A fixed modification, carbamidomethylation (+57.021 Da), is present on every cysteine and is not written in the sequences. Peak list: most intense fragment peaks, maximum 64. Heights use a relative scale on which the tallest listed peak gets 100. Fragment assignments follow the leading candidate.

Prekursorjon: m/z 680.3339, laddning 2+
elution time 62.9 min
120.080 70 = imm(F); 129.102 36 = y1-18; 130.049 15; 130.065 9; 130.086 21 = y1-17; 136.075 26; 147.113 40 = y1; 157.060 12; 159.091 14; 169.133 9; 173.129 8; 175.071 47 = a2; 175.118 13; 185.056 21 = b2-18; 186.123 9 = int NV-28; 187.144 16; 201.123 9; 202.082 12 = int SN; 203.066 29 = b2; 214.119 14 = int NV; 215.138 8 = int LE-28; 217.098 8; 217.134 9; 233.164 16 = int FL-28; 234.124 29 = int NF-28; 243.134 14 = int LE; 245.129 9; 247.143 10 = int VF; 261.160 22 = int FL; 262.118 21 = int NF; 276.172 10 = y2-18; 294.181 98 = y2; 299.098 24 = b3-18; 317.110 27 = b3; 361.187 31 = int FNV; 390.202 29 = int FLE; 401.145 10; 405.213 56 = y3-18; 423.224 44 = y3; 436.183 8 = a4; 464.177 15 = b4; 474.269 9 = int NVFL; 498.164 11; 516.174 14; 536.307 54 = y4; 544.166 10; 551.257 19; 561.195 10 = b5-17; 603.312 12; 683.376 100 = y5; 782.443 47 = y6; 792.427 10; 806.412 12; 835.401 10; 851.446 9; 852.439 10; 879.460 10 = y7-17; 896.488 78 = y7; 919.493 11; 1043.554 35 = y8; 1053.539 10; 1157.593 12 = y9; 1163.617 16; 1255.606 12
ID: DSNFNVFLEFK, confident
Formula: C64H90N14O19
Calculated mass: 1358.6507 Da
Precursor mass error: +1.9 ppm
Intensity explained: 77%
Backbone bonds with an ion: 9 of 10
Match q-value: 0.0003
Observed mass: 1358.653 Da

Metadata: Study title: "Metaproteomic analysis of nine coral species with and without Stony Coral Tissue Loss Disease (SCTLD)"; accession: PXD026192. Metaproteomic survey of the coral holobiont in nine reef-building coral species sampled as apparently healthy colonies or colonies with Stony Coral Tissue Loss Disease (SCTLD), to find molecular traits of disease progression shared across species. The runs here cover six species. Sample details: organism: Dichocoenia stokesii; material: coral nubbin (tissue with skeleton). Digestion protease: trypsin. Analysis was carried out on Orbitrap Fusion Lumos.